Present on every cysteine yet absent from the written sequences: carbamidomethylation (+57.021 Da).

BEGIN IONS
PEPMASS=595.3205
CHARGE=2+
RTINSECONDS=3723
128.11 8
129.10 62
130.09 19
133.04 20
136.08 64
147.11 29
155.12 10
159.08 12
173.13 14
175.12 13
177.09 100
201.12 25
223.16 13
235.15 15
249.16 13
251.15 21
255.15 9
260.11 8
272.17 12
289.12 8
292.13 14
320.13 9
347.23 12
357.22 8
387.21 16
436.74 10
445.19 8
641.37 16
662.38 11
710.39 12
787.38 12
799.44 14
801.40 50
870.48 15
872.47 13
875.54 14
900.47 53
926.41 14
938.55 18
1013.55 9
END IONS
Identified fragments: 133.04 -> immonium C(cam) | 159.08 -> y2-H2O | 177.09 -> y2 | 357.22 -> b3 | 641.37 -> b7 | 801.40 -> b8 | 872.47 -> a9 | 900.47 -> b9 | 1013.55 -> b10
Call: IKDVGGACVLSA, probability 90%
PTMs: only the fixed ones | Formula: C50H88N14O17S | Theoretical neutral mass: 1188.6173 Da | Matched intensity: 35% | Cleavages seen: 5 of 11 | From protein: Large ribosomal subunit protein uL15 (RpL27A, Q5UAR1) | Order not shown by the fragments: I1-D3, V4-A7, S11-A12

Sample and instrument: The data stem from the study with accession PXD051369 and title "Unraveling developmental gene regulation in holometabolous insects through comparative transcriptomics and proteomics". Biological source: Bombyx mori. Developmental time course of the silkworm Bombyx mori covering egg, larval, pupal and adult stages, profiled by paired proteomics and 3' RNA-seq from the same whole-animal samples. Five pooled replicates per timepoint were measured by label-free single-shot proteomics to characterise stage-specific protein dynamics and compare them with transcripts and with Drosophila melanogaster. Sample details: material: whole animal; time: egg, freshly laid (white); stage: egg. The peptides result from digestion with trypsin. Mass spectrometer Orbitrap Exploris 480, fragmentation HCD.